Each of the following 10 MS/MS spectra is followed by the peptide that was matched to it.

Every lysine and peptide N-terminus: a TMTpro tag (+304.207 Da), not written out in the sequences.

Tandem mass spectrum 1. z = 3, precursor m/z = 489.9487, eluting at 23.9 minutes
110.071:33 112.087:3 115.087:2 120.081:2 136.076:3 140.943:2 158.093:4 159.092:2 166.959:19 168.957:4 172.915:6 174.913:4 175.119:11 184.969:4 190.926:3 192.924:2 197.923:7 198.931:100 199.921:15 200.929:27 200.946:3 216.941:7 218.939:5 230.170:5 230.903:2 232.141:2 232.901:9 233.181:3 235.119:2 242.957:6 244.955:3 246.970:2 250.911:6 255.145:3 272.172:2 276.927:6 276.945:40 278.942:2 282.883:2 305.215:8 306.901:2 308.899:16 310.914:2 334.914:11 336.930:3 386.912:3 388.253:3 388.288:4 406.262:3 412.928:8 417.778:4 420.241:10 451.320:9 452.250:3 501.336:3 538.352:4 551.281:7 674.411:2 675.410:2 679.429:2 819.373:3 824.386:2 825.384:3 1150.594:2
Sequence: M[Oxidation]LMPHSK (0.90)
PTMs: oxidation on M1
Calculated monoisotopic mass: 1466.8235 Da
Intensity explained: 13%
Observed mass: 1466.824 Da
Residues whose order the peaks leave open: L2-P4
Peak assignments: y1 (451.320); y2 (538.352); y3 (675.410); b1 (452.250); b2-CH4SO (501.336); imm. H (110.071); cleaved tag (305.215)

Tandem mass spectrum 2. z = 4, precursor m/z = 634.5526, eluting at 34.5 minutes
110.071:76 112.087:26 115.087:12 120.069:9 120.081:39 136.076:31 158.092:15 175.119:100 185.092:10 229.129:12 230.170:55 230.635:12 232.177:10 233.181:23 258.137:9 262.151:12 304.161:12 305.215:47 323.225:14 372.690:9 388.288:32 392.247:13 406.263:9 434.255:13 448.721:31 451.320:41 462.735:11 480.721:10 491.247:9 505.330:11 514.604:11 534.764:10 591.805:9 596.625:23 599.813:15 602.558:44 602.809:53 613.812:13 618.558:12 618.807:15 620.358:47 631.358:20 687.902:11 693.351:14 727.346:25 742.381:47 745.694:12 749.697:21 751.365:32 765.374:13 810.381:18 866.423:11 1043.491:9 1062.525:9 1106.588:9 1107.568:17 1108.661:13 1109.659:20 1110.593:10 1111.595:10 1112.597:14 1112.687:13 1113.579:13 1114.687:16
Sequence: SIDMDRGFLSGPM[Oxidation]GSGM[Oxidation]RER (0.99)
PTMs: oxidation on M13 and oxidation on M17
Calculated monoisotopic mass: 2534.2001 Da
Intensity explained: 32%
Observed mass: 2534.181 Da
Residues whose order the peaks leave open: M4-D5, R6-F8, L9-G11, P12-M17
Peak assignments: y1 (175.119); y2 (304.161); y3 2+ (230.635); b1 (392.247); b2 (505.330); b3 (620.358); b5 (866.423); b8 2+ (613.812); b11 2+ (742.381); y1-NH3 (158.092); b7-NH3 (1062.525); parent-CH4SO 4+ (618.558); imm. R-NH3 (112.087); imm. F (120.081); cleaved tag (305.215); parent-CH4SO 4+ isotope (618.807)

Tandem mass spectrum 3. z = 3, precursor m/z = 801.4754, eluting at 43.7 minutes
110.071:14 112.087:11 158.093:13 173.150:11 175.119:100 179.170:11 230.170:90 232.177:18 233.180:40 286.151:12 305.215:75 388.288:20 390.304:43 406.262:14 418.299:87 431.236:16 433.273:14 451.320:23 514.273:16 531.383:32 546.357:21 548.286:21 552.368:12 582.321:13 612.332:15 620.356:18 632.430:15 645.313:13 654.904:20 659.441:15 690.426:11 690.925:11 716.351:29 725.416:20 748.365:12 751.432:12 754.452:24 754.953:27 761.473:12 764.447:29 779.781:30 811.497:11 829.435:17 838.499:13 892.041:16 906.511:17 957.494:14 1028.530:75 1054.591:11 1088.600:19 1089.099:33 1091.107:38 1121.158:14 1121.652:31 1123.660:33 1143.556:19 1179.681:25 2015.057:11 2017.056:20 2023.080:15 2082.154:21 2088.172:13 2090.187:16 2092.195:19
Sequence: LSDKGLKAELMER (0.90)
PTMs: only the fixed ones
Calculated monoisotopic mass: 2401.4185 Da
Intensity explained: 27%
Observed mass: 2401.404 Da
Residues whose order the peaks leave open: S2-D3, K4-K7, A8-E9, L10-E12
Peak assignments: y1 (175.119); y4 (548.286); y6 (748.365); y10 2+ (892.041); b1 (418.299); b3 (620.356); y1-NH3 (158.093); y2-H2O (286.151); y7-NH3 2+ (582.321); a1 (390.304); imm. R-NH3 (112.087); cleaved tag (305.215)

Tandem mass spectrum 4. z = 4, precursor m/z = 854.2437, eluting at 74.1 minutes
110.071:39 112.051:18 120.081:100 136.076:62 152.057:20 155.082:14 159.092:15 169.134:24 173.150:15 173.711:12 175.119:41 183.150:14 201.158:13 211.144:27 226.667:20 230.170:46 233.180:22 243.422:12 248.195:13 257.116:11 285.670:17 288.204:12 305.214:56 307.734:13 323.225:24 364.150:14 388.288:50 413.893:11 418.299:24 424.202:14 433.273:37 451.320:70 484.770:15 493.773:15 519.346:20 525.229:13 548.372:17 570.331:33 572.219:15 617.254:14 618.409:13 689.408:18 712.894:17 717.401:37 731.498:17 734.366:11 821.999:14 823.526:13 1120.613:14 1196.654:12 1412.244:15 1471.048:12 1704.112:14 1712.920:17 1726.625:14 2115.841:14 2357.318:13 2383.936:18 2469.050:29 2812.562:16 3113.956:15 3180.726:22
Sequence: QHFPATPLLDYALEVEKITTSK (0.90)
PTMs: only the fixed ones
Calculated monoisotopic mass: 3412.9428 Da
Intensity explained: 38%
Observed mass: 3412.946 Da
Residues whose order the peaks leave open: P4-T6, P7-D10, Y11-L13, E14-S21
Peak assignments: y1 (451.320); y9 2+ (821.999); b1 (433.273); b2 (570.331); b2 2+ (285.670); b3 (717.401); b6 2+ (493.773); b10 2+ (712.894); b6-H2O 2+ (484.770); a3 (689.408); imm. H (110.071); imm. F (120.081); imm. Y (136.076); cleaved tag (305.214)

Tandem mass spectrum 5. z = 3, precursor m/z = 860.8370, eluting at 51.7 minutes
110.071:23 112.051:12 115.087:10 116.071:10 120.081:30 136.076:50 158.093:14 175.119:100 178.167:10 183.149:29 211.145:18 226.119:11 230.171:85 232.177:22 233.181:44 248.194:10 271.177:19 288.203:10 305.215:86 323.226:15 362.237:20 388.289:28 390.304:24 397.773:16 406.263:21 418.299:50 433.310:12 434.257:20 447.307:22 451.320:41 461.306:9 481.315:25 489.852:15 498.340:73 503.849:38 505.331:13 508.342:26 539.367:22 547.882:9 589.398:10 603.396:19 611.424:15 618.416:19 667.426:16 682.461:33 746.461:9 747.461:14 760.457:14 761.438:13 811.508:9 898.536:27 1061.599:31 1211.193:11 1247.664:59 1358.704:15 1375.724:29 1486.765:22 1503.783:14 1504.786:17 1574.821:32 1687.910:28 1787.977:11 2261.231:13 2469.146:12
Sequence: GKVLAQQGEYSEAIPILR (0.99)
PTMs: only the fixed ones
Calculated monoisotopic mass: 2579.4932 Da
Intensity explained: 58%
Observed mass: 2579.489 Da
Residues whose order the peaks leave open: G8-E9, P15-I16
Peak assignments: y1 (175.119); y2 (288.203); y4 (498.340); y5 (611.424); y6 (682.461); y7 (811.508); y8 (898.536); y9 (1061.599); y11 (1247.664); y12 (1375.724); y13 (1503.783); y14 (1574.821); y15 (1687.910); b1 (362.237); b2 2+ (397.773); b3 2+ (447.307); b4 2+ (503.849); b5 2+ (539.367); b6 2+ (603.396); b7 2+ (667.426); b9 2+ (760.457); y1-NH3 (158.093); y2-NH3 (271.177); y4-NH3 (481.315); y12-NH3 (1358.704); y13-NH3 (1486.765); internal IP-CO (183.149); internal IP (211.145); imm. Y (136.076); cleaved tag (305.215); y13 isotope (1504.786)

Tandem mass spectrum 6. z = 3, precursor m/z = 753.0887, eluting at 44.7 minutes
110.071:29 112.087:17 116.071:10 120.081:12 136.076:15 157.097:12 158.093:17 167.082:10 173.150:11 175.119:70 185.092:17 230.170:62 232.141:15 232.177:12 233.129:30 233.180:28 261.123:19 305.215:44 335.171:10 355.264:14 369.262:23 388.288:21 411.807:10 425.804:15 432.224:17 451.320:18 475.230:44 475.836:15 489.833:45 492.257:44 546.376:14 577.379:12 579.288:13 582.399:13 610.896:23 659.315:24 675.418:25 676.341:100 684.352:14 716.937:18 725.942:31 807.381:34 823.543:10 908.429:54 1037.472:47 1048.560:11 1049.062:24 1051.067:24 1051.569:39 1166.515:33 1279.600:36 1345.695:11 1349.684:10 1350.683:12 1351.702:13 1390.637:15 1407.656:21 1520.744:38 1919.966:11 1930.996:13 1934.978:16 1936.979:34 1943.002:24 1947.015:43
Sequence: KLQLEETMPSPYGR (0.99)
PTMs: only the fixed ones
Calculated monoisotopic mass: 2256.2433 Da
Intensity explained: 62%
Observed mass: 2256.244 Da
Residues whose order the peaks leave open: P11-Y12
Peak assignments: y1 (175.119); y2 (232.141); y4 (492.257); y5 (579.288); y6 (676.341); y7 (807.381); y8 (908.429); y9 (1037.472); y10 (1166.515); y11 (1279.600); y12 (1407.656); y13 (1520.744); b1 2+ (369.262); b2 2+ (425.804); b3 2+ (489.833); b4 2+ (546.376); b5 2+ (610.896); b6 2+ (675.418); b7 2+ (725.942); y1-NH3 (158.093); y4-NH3 (475.230); y6-NH3 (659.315); y12-NH3 (1390.637); b7-H2O 2+ (716.937); internal PS-CO (157.097); internal PS-H2O (167.082); internal PS (185.092); internal PY-CO (233.129); internal PY (261.123); imm. R-NH3 (112.087); imm. Y (136.076); cleaved tag (305.215)

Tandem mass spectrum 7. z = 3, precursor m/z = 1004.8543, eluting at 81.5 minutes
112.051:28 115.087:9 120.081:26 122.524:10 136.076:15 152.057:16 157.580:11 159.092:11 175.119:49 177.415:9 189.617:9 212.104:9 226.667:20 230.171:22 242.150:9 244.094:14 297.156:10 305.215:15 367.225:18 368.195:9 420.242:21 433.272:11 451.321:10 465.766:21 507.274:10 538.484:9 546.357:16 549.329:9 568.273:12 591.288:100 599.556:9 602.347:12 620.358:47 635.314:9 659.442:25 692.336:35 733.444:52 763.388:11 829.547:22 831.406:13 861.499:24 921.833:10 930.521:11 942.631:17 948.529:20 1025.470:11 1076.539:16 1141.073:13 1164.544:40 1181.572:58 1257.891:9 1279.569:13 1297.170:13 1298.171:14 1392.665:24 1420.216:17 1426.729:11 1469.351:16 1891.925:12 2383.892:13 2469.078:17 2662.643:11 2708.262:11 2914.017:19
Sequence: DSLIQSLATQLELDGFERGPFSER (0.90)
PTMs: only the fixed ones
Calculated monoisotopic mass: 3011.5525 Da
Intensity explained: 52%
Observed mass: 3011.541 Da
Residues whose order the peaks leave open: L7-D14, G15-R18, P20-E23
Peak assignments: y1 (175.119); y5 (635.314); y6 (692.336); y10 (1181.572); y10 2+ (591.288); y19 2+ (1076.539); y23 2+ (1297.170); b1 (420.242); b2 (507.274); b3 (620.358); b4 (733.444); b5 (861.499); b6 (948.529); y7-NH3 (831.406); y10-NH3 (1164.544); y11-NH3 (1279.569); y12-NH3 (1392.665); b3-H2O (602.347); b6-H2O (930.521); internal IQ (242.150); imm. F (120.081); cleaved tag (305.215)

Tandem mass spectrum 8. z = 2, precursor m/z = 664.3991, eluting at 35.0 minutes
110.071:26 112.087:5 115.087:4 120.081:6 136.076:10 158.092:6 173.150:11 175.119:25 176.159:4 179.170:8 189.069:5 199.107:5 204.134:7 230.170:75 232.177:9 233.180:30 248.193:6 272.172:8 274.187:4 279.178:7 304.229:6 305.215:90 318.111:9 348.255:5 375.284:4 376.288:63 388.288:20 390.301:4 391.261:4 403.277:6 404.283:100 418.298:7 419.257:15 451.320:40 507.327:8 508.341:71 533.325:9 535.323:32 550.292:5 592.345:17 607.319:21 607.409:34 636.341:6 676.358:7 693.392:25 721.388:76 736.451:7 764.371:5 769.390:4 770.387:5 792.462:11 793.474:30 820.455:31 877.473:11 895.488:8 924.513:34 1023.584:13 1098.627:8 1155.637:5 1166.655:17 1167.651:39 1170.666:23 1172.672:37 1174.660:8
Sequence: VMGEVGK (0.99)
PTMs: only the fixed ones
Calculated monoisotopic mass: 1326.7827 Da
Intensity explained: 56%
Observed mass: 1326.784 Da
Residues whose order the peaks leave open: none
Peak assignments: y1 (451.320); y2 (508.341); y3 (607.409); y4 (736.451); y5 (793.474); y6 (924.513); b1 (404.283); b2 (535.323); b3 (592.345); b4 (721.388); b5 (820.455); b6 (877.473); a1 (376.288); a2 (507.327); a4 (693.392); a5 (792.462); internal MG (189.069); internal MGE (318.111); cleaved tag (305.215)

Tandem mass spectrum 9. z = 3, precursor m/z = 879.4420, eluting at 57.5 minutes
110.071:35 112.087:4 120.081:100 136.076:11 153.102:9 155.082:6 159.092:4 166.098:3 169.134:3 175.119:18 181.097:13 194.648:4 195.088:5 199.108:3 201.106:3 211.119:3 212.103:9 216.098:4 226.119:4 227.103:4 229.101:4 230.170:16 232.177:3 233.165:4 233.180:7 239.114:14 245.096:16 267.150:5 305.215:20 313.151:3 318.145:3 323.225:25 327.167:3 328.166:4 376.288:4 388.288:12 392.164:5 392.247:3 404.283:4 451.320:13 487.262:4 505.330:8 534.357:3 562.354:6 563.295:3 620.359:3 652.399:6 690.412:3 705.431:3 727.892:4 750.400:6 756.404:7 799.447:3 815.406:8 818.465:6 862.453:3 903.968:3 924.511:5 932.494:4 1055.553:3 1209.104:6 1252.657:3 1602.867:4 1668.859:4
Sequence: SIFNSAMQEM[Oxidation]EVYVENIRR (0.85) or SIFNSAM[Oxidation]QEMEVYVENIRR (0.05)
PTMs: oxidation on M10
Calculated monoisotopic mass: 2635.3059 Da
Intensity explained: 35%
Observed mass: 2635.304 Da
Residues whose order the peaks leave open: N4-A6, Q8-R18
Peak assignments for the first candidate: y1 (175.119); b1 (392.247); b2 (505.330); b3 (652.399); b6 (924.511); b7 (1055.553); y7-NH3 (932.494); imm. R-NH3 (112.087); imm. F (120.081); imm. Y (136.076); cleaved tag (305.215)

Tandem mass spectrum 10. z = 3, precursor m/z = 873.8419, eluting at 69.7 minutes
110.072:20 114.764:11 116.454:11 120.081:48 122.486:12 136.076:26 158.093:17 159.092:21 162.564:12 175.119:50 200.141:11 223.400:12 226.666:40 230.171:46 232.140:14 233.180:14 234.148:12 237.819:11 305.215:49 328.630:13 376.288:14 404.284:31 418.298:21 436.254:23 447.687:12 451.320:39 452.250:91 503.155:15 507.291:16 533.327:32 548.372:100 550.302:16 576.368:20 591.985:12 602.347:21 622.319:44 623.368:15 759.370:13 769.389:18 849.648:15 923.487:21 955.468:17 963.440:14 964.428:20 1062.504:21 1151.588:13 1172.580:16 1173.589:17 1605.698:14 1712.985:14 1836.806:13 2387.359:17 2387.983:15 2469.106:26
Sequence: MADFWLTEKDLIPK (0.99)
PTMs: only the fixed ones
Calculated monoisotopic mass: 2618.4964 Da
Intensity explained: 33%
Observed mass: 2618.504 Da
Residues whose order the peaks leave open: L6-D10
Peak assignments: y1 (451.320); y2 (548.372); b1 (436.254); b2 (507.291); b3 (622.319); b4 (769.389); b5 (955.468); b10 2+ (923.487); b7-H2O (1151.588); imm. F (120.081); imm. W (159.092); cleaved tag (305.215)

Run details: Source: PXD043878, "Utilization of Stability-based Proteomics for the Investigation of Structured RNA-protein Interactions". The sample material stems from Homo sapiens. Sample details: strain: LNCaP; material: nuclear lysate. Proteins were cut into peptides with trypsin. The peptide ions were fragmented by HCD; the mass spectrometer was Orbitrap Exploris 480.